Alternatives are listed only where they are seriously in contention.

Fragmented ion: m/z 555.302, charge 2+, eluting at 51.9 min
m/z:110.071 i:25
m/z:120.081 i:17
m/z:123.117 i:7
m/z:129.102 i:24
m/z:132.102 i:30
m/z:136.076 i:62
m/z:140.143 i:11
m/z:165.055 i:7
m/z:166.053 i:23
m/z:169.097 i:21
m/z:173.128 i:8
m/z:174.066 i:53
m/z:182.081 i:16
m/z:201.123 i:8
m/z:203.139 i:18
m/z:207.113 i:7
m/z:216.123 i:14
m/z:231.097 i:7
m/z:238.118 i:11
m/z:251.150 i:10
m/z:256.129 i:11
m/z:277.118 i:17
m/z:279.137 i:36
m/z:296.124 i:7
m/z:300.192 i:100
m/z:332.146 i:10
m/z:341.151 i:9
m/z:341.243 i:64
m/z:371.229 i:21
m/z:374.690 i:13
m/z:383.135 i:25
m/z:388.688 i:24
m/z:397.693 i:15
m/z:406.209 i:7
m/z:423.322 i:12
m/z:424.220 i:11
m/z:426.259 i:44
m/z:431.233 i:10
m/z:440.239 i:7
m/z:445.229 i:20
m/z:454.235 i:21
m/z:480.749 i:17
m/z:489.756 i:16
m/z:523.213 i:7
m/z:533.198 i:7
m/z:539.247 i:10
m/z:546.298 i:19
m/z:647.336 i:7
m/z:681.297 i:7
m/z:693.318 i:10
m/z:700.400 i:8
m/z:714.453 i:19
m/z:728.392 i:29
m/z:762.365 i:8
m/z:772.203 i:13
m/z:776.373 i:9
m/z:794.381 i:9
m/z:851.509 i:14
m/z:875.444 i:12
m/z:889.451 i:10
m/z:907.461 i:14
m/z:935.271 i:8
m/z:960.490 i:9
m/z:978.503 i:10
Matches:
1. EEHERILAI (prob. 0.99)
Chemical formula: C48H80N14O16; Theoretical neutral mass: 1108.5877 Da; Share of listed intensity explained: 33%; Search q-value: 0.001; Species: Homo sapiens; Stretches of unproven order: E4-R5
Peak assignments: 110.07 immonium H, 132.10 y1, 203.14 y2, 231.10 a2, 332.15 b5-H2O++, 341.15 b5++, 388.69 b6-H2O++, 397.69 b6++, 426.26 y7++, 445.23 b7-H2O++, 454.24 b7++, 480.75 b8-H2O++, 489.76 b8++, 546.30 precursor-H2O++, 681.30 b5, 714.45 y6, 776.37 b6-H2O, 794.38 b6, 851.51 y7, 889.45 b7-H2O, 907.46 b7, 960.49 b8-H2O, 978.50 b8

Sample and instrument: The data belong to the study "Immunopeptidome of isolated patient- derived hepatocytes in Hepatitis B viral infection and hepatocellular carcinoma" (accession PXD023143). The sample was taken from Homo sapiens. Sample details: extract: HLA-I bound peptides (immunoprecipitation). The peptides were measured without protease digestion. For these measurements the instrument was Orbitrap Fusion Lumos and fragmentation was done by HCD.